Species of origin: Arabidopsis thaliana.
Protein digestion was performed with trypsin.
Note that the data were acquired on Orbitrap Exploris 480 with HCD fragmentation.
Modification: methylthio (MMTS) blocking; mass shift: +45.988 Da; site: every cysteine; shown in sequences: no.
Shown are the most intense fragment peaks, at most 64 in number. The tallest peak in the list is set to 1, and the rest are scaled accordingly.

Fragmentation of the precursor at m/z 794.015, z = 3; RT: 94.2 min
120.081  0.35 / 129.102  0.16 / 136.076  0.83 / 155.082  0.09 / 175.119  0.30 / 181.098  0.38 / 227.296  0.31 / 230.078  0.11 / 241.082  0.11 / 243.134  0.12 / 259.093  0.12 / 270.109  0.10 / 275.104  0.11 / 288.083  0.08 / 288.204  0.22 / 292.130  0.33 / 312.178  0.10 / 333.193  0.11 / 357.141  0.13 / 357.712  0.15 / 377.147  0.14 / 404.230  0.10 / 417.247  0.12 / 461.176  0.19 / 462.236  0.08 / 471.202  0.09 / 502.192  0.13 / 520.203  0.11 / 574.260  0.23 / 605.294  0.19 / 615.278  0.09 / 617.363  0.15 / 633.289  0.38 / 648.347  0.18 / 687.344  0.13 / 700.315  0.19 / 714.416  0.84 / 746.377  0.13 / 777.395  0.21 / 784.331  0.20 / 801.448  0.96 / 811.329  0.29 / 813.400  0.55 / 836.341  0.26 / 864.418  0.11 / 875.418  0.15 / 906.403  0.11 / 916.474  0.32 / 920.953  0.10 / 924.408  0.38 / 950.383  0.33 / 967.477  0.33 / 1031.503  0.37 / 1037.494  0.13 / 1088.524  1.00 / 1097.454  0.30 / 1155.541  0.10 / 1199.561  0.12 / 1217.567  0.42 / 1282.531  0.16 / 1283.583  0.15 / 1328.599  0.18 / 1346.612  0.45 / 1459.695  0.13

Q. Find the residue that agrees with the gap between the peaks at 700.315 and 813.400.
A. Subtraction gives 113.085, which matches the residue mass of leucine or isoleucine (L/I) (113.084).

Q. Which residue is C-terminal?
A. That is arginine (R).

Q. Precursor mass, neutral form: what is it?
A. M = (m/z − 1.00728) × 3 = 2379.023 Da.

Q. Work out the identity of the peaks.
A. y1 +R (175.119); y2 +H (312.178); y3 +C (461.176); y4 +L (574.260); y5 +L (687.344); y6 +C (836.341); y7 +N (950.383); y8 +F (1097.454); y10 +GQ (1282.531); y13^2 +PGM (784.331); b6 (700.315); b7 +L (813.400); b9 +PG (967.477); b11 +MG (1155.541); internal PGMGQ (471.202); F immonium (120.081)

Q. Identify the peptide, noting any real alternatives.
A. KPETEDLPGMGQFNCLLCHR
Estimated confidence: 99%

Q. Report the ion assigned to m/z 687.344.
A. The peak at m/z 687.344 is y5: the last 5 residues (LLCHR), charge 1+.

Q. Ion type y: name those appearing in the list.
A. y1, y2, y3, y4, y5, y6, y7, y8, y10 and y13.